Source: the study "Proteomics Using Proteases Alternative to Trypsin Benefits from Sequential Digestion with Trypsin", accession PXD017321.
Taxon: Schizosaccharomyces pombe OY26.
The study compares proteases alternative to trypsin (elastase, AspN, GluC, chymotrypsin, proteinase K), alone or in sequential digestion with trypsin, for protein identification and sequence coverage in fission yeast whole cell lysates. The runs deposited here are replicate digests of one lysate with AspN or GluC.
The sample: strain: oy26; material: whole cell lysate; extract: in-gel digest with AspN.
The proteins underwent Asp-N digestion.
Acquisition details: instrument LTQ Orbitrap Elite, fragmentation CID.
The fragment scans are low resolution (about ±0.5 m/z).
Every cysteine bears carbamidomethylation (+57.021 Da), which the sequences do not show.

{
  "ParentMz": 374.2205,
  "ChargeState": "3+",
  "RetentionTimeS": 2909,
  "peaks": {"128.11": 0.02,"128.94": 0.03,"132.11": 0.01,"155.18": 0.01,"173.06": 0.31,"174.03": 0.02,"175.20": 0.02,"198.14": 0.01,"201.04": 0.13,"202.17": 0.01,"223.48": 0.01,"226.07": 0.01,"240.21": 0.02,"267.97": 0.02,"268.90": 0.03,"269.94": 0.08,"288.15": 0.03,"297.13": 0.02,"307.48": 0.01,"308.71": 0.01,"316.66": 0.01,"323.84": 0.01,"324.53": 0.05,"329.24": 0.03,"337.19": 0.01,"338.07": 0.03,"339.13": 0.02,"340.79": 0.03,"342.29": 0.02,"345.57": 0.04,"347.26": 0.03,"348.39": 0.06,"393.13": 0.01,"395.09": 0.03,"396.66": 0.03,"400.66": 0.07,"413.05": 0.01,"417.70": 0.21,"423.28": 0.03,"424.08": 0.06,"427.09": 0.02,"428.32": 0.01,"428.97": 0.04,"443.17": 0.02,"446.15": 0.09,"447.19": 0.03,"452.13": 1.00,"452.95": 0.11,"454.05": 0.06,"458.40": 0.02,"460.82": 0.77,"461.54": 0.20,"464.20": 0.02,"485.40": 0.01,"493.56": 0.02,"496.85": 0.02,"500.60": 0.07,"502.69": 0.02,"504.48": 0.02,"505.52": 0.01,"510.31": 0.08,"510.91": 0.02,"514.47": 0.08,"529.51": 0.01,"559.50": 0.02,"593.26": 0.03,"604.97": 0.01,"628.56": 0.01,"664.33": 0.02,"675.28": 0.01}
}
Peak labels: y2 +LR 288.15 | y4 +AS 446.15 | y5 +F 593.26 | y6 +A 664.33 | y7 2+ +K 396.66 | y8 2+ +Q 460.82 | b2 +TV 201.04 | b8 2+ 417.70 | a2 173.06 | y4 isotope 447.19
Putative peptide: TVQKAFASLR (0.99)
PTMs: none
Intensity explained: 37%
Bond coverage: 6 of 9
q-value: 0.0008
Source protein: Ribosome-associated molecular chaperone sks2 (sks2, Q10284)
Protein positions: 604-613
Peptide ends: one end was not made by the enzyme
Stretches of unproven order: T1-V2, A7-S8, L9-R10